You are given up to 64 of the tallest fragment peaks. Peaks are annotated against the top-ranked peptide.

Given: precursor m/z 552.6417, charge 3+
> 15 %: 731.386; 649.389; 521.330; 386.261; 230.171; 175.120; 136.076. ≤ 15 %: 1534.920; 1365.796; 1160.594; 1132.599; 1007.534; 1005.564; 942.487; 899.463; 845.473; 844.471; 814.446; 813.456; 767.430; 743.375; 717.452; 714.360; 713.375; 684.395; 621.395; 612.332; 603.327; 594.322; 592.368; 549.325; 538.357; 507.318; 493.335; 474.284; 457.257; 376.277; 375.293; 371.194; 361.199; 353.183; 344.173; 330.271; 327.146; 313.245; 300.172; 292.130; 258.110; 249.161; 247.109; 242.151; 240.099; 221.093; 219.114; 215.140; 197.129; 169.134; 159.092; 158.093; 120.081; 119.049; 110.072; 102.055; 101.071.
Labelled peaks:
175.120 → y1
361.199 → y2
474.284 → y3
603.327 → y4
731.386 → y5
844.471 → y6
1007.534 → y7
292.130 → b3
649.389 → b4
158.093 → y1-NH3
344.173 → y2-NH3
457.257 → y3-NH3
713.375 → y5-H2O
714.360 → y5-NH3
101.071 → a2
621.395 → a4
240.099 → internal-QE-H2O
242.151 → internal-IQ
258.110 → internal-QE
300.172 → internal-LW
353.183 → internal-IQE-H2O
371.194 → internal-IQE
493.335 → internal-YK(+229.16)-CO
521.330 → internal-YK(+229.16)
592.368 → internal-AYK(+229.16)
684.395 → internal-YK(+229.16)Y
102.055 → Imm-E
136.076 → Imm-Y
159.092 → Imm-W
230.171 → cleaved tag
Assignment: GAYK(+229.16)YIQELWR
P(correct): 0.99
Alternatives: none found
Mods: a TMT 6/10/11-plex tag on K4
Theoretical neutral mass: 1654.9034 Da
Precursor error: -0.1 ppm
Intensity explained: 69%
Protein's organism: Homo sapiens
Measured neutral mass: 1654.903 Da
Residues whose order the peaks leave open: G1-Y3

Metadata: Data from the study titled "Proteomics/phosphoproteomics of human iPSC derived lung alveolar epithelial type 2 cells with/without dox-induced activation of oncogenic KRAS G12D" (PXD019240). Source species: Homo sapiens. Conditions of this sample: strain: iPSC line with NKX2-1 GFP and SFTPC tdTomato reporters; material: iPSC-derived alveolar epithelial type 2 cells; genotype: doxycycline-inducible KRAS G12D in AAVS1; extract: whole proteome; tmt mix: doxycycline vs vehicle. Protein digestion was performed with trypsin. The instrument used was Q Exactive HF-X. Processing: isotope clusters collapsed and converted to charge 1; other peaks left as measured.